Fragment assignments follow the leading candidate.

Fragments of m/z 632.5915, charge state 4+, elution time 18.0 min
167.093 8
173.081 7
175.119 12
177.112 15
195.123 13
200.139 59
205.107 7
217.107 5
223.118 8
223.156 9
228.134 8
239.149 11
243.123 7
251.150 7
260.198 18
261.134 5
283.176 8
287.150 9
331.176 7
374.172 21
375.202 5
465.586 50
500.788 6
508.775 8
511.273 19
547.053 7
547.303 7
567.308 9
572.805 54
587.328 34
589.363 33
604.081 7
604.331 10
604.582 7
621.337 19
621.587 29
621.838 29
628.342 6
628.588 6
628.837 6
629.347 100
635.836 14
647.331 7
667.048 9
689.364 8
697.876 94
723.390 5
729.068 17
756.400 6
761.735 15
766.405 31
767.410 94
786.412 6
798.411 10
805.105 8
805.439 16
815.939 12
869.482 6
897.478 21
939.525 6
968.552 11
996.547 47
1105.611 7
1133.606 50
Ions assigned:
175.119  y(1) +R
647.331  y(5)
508.775  y(8)^2 +VNR
572.805  y(9)^2 +Q
629.347  y(10)^2 +I
697.876  y(11)^2 +H
465.586  y(11)^3
766.405  y(12)^2 +H
511.273  y(12)^3
815.939  y(13)^2 +V
667.048  y(16)^3 +RLV
729.068  y(18)^3 +AD
547.053  y(18)^4
767.410  y(19)^3 +D
805.105  y(20)^3 +L
604.081  y(20)^4
228.134  b(2) +(+57.02)-GL
798.411  b(7)
897.478  b(8) +V
996.547  b(9) +V
1133.606  b(10) +H
567.308  b(10)^2
635.836  b(11)^2 +H
756.400  b(13)^2 +IQ
689.364  y(11)-NH3^2
200.139  a(2)
869.482  a(8)
968.552  a(9)
1105.611  a(10)
223.156  internal-HI-CO
251.150  internal-HI
547.303  y(18)^4 iso1
604.331  y(20)^4 iso1
604.582  y(20)^4 iso2
805.439  y(20)^3 iso1
Top candidate: (+57.02)-GLDADRLVVHHIQVNRAQC(+57.02)LR
Assignment confidence: more likely than not

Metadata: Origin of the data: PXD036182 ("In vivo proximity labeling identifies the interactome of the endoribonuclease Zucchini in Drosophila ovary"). Sampled organism(s): Drosophila melanogaster. Recorded for this sample: material: ovary; genotype: transgenic Zucchini-TurboID; treatment: bait: Zucchini-TurboID; extract: streptavidin-enriched biotinylated peptides. The sample was digested using trypsin. Spectra were acquired by HCD fragmentation; the instrument was Orbitrap Eclipse.